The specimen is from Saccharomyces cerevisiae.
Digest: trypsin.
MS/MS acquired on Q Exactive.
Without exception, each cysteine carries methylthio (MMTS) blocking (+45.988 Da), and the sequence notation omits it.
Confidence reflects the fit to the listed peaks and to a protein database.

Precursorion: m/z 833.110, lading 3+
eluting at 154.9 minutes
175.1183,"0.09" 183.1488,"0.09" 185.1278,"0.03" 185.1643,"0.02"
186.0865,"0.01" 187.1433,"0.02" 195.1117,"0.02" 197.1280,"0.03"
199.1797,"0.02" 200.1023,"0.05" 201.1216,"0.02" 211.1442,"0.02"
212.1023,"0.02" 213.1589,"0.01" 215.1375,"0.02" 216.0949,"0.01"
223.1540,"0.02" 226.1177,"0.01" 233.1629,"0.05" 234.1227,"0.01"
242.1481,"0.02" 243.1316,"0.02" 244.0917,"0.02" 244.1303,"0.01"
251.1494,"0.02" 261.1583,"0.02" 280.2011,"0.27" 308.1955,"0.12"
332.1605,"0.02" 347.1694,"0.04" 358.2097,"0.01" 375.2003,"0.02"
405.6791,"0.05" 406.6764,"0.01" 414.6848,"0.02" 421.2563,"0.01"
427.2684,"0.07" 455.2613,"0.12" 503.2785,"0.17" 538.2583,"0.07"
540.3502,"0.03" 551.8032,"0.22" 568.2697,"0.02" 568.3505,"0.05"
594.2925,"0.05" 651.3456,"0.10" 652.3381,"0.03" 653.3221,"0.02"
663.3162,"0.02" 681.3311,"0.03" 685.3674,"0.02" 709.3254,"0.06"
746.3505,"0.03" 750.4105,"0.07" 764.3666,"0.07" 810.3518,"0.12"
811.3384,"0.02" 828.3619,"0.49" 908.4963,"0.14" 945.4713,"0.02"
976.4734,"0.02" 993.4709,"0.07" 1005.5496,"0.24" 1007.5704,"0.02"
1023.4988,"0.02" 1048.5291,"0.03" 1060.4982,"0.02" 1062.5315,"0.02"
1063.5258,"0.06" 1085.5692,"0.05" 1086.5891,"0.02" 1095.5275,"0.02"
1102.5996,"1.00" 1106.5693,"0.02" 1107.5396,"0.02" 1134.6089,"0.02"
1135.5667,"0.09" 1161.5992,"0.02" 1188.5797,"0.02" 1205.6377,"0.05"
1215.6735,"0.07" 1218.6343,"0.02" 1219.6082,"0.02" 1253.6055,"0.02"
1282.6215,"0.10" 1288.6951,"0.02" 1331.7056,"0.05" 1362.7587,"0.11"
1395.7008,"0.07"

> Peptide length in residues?
21 residues in total.

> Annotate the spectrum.
175.1183: y1; 421.2563: y3; 908.4963: y7; 1005.5496: y8; 503.2785: y8²⁺; 1102.5996: y9; 551.8032: y9²⁺; 1215.6735: y10; 1362.7587: y11; 251.1494: b2; 594.2925: b5; 681.3311: b6; 828.3619: b7; 414.6848: b7²⁺; 1135.5667: b10; 1282.6215: b11; 1395.7008: b12; 1085.5692: y9-NH3; 663.3162: b6-H2O; 332.1605: b6-H2O²⁺; 764.3666: b7-CH4SO; 810.3518: b7-H2O; 811.3384: b7-NH3; 405.6791: b7-H2O²⁺; 1331.7056: b12-CH4SO; 223.1540: a2; 183.1488: internal PI-CO; 187.1433: internal LT-CO; 195.1117: internal PP; 197.1280: internal LT-H2O; 211.1442: internal PI; 212.1023: internal PN; 215.1375: internal LT; 216.0949: internal TN; 233.1629: internal IF-CO; 261.1583: internal IF; 308.1955: internal PPI; 358.2097: internal PIF; 455.2613: internal PPIF; 568.3505: internal PPIFL

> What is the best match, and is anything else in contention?
  HLTNQSM(ox)PPIFLPPPNYLFVR (0.99)

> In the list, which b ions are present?
b2, b5, b6, b7, b10, b11 and b12.

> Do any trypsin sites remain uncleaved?
Missed cleavages: none.

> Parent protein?
Poly(A) ribonuclease POP2 (POP2, P39008), residues 141 to 161.

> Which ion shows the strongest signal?
Peak at m/z 1102.5996, assigned y9: the last 9 residues (PPPNYLFVR), charge 1+.